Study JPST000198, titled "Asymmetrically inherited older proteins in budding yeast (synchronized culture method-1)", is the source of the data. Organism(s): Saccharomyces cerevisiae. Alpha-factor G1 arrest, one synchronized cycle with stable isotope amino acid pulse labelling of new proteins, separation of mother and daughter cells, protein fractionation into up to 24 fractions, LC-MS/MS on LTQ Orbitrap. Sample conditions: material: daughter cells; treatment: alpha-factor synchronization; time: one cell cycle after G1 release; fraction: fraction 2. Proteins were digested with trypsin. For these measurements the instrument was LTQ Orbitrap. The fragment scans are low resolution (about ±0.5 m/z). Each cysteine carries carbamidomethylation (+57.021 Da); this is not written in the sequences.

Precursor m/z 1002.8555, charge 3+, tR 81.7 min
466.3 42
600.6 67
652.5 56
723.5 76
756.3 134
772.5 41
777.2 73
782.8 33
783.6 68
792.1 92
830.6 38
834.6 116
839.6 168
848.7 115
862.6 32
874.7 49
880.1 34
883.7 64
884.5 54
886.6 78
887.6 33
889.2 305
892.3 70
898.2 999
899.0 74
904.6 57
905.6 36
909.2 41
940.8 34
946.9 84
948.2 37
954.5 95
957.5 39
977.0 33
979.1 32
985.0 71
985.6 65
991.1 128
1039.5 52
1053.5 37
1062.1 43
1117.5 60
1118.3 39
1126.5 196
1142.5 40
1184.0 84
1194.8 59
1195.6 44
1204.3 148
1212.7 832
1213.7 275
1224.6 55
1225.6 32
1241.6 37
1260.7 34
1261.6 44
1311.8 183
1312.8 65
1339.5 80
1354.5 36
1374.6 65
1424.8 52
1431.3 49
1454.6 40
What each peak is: 772.5 = y7; 1212.7 = y11; 1311.8 = y12; 1424.8 = y13; 777.2 = y14²⁺; 834.6 = y15²⁺; 1062.1 = y19²⁺; 1126.5 = y20²⁺; 1184.0 = y21²⁺; 756.3 = b7; 1224.6 = b11; 1339.5 = b12; 1454.6 = b13; 792.1 = b14²⁺; 848.7 = b15²⁺; 898.2 = b16²⁺; 1204.3 = b22²⁺; 1260.7 = b23²⁺; 954.5 = b26³⁺; 839.6 = b15-H2O²⁺; 889.2 = b16-H2O²⁺; 946.9 = y25³⁺ or b17²⁺; 1213.7 = y11 13C; 1225.6 = b11 13C; 1312.8 = y12 13C
Peptide call: APLEDDDKKPDDDKIVPLTEGDIQVLK, probability 0.99
Mods: none | Molecular formula: C131H216N32O48 | Calculated mass: 3005.5445 Da | Precursor mass error: +0.1 ppm | Explained intensity: 68% | Backbone bonds with an ion: 13 of 26 | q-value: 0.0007 | Measured neutral mass: 3005.545 Da